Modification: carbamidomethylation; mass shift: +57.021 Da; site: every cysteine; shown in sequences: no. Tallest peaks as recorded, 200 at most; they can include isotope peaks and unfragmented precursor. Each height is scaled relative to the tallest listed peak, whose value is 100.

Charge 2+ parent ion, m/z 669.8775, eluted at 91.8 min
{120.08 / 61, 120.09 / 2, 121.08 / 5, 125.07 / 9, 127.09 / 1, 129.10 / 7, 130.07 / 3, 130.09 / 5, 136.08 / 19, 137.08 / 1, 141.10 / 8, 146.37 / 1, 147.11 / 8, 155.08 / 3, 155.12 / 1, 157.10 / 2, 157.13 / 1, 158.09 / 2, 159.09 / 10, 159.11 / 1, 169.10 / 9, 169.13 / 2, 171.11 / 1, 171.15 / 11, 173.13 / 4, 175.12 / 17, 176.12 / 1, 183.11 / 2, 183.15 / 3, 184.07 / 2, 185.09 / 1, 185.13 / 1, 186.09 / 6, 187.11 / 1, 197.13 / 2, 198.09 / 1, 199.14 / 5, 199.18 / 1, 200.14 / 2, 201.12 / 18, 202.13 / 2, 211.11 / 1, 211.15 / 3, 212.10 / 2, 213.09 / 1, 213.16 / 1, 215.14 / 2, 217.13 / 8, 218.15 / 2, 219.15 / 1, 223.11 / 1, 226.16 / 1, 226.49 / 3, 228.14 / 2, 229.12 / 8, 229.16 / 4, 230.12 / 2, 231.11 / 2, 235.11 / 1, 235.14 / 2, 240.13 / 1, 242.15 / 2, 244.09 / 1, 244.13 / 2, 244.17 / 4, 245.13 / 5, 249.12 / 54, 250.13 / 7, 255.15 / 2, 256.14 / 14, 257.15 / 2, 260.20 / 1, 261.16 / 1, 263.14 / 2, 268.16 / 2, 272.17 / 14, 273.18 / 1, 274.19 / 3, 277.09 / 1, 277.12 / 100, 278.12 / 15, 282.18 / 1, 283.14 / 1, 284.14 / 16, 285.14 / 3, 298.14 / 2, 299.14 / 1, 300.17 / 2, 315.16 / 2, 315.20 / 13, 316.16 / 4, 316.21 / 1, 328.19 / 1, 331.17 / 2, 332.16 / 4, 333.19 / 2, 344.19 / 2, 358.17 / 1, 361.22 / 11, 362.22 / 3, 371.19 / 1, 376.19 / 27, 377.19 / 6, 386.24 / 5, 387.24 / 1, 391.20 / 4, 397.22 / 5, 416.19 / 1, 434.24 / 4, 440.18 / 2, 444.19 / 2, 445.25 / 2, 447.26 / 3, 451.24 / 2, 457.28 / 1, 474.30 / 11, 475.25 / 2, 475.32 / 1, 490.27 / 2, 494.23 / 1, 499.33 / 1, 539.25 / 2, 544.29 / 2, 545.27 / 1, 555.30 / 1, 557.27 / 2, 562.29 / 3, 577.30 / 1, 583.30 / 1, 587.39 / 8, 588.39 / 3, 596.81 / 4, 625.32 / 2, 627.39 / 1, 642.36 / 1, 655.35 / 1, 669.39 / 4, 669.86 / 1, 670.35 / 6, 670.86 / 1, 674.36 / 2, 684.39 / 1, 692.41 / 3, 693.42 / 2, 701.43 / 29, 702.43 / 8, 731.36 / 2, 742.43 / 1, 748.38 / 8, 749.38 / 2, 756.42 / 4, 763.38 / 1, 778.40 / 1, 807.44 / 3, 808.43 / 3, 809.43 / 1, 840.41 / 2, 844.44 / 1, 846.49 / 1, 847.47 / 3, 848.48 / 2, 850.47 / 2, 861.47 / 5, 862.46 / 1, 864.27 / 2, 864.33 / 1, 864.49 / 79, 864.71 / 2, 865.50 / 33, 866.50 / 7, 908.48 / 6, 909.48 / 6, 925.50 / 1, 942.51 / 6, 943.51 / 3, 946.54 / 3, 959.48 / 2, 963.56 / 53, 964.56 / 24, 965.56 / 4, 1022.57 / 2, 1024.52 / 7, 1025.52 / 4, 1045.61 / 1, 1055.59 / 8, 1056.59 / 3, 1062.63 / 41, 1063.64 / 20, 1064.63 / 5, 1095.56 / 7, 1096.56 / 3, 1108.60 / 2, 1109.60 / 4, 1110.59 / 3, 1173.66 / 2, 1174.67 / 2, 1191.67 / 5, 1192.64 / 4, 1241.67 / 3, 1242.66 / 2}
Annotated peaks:
m/z 120.08: imm(F)
m/z 121.08: imm(F) 13C
m/z 136.08: imm(Y)
m/z 137.08: imm(Y) 13C
m/z 158.09: y1-NH3
m/z 169.10: int(SV-H2O)
m/z 171.15: int(VV-CO)
m/z 173.13: int(LS-CO)
m/z 175.12: y1
m/z 176.12: y1 13C
m/z 183.11: int(LS-H2O)
m/z 187.11: int(SV)
m/z 199.14: int(VV)
m/z 201.12: int(LS)
m/z 202.13: int(LS) 13C
m/z 211.11: int(EV-H2O)
m/z 228.14: int(NL)
m/z 229.12: int(EV)
m/z 235.14: int(VY-CO)
m/z 249.12: a2
m/z 250.13: a2 13C
m/z 263.14: int(VY)
m/z 274.19: y2
m/z 277.12: b2
m/z 278.12: b2 13C
m/z 344.19: y3-NH3
m/z 361.22: y3
m/z 362.22: y3 13C
m/z 376.19: b3
m/z 377.19: b3 13C
m/z 391.20: int(YNL)
m/z 457.28: y4-NH3
m/z 474.30: y4
m/z 490.27: int(VYNL)
m/z 587.39: y5
m/z 588.39: y5 13C
m/z 701.43: y6
m/z 702.43: y6 13C
m/z 847.47: y7-NH3
m/z 864.49: y7
m/z 865.50: y7 13C
m/z 866.50: y7 13C2
m/z 946.54: y8-NH3
m/z 963.56: y8
m/z 964.56: y8 13C
m/z 965.56: y8 13C2
m/z 1045.61: y9-NH3
m/z 1062.63: y9
m/z 1063.64: y9 13C
m/z 1064.63: y9 13C2
m/z 1173.66: y10-H2O
m/z 1191.67: y10
Best match: FEVVYNLLSVR
Probability: 99%
Runners-up: none close
Formula: C63H99N15O17
Mass error: +4.6 ppm
Bond coverage: 10 of 10
Observed mass: 1337.740 Da
Apparently also in the isolation window: FPAYIWQTWK/2 at m/z 670.35, with y1 147.11, b2 245.13, y2 333.19, y3 434.24, y5 748.38, b6 778.40, y8 1095.56

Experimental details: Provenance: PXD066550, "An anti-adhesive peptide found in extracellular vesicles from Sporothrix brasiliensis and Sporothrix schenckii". This one is from Sporothrix sp. Extracellular vesicles were isolated from two sporotrichosis agents, Sporothrix brasiliensis and Sporothrix schenckii, grown on solid medium, and their protein cargo was characterised by label-free proteomics to find shared and species-specific components. Three biological replicates per species were run, mostly in technical duplicate. The sample was digested using trypsin. Acquisition: HCD on Orbitrap Exploris 480.